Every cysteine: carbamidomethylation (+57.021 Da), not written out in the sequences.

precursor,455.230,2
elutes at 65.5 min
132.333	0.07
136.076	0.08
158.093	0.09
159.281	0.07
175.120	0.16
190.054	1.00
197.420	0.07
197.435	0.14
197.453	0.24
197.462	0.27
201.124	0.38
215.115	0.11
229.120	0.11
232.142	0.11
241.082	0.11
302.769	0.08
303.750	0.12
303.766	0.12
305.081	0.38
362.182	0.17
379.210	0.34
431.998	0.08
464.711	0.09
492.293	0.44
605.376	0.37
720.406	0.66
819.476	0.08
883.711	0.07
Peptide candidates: {"(ac)-M(ox)DLLFGR": "almost certain, 99%"}
Modified residues: acetylation on the N-terminus and oxidation on M1; Molecular formula: C40H64N10O12S; Calculated monoisotopic mass: 908.4426 Da; Cleavages seen: 6 of 6; From protein: Charged multivesicular body protein 2A (CHMP2A, F6PUX8); Precursor neutral mass: 908.445 Da
Explained peaks: 158.09 (y1-NH3) | 175.12 (y1) | 190.05 (b1) | 201.12 (DL-CO internal) | 215.12 (y2-NH3) | 229.12 (DL internal) | 232.14 (y2) | 241.08 (b2-CH4SO) | 305.08 (b2) | 362.18 (y3-NH3) | 379.21 (y3) | 492.29 (y4) | 605.38 (y5) | 720.41 (y6)

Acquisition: The sample analysed here came from Equus caballus. Digestion enzyme: trypsin. Acquisition was done on Q Exactive HF.